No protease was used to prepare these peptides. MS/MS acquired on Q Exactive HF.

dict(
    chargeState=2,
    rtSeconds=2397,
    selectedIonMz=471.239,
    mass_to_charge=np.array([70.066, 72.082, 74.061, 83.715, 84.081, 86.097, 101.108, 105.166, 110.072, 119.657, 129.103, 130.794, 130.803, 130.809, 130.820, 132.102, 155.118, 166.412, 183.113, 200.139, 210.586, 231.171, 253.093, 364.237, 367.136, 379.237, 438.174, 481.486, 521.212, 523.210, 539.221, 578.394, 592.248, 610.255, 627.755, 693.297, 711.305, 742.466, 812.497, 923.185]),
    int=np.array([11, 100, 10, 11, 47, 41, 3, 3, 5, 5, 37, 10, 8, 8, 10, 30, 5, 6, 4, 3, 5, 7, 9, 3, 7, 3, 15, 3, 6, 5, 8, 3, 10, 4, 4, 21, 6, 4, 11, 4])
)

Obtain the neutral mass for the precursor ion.
In daltons, 940.463, from (m/z − 1.00728) × 2.

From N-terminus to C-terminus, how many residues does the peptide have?
9 amino acid residues.

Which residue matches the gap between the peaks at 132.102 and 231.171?
The gap is 99.069, which matches valine (V), residue mass 99.068.

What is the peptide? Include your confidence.
* DHNATATVL 99%

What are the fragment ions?
72.082 immonium V, 74.061 immonium T, 86.097 immonium L/I, 110.072 immonium H, 132.102 y1, 210.586 b4-H2O++, 231.171 y2, 253.093 b2, 367.136 b3, 438.174 b4, 521.212 b5-H2O, 539.221 b5, 592.248 b6-H2O, 610.255 b6, 693.297 b7-H2O, 711.305 b7

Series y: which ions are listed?
y1 and y2.

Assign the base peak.
Assignment for m/z 72.082: immonium V, i.e. the immonium ion of valine.

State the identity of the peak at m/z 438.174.
m/z 438.174 is labelled b4, which refers to the first 4 residues (DHNA), charge 1+.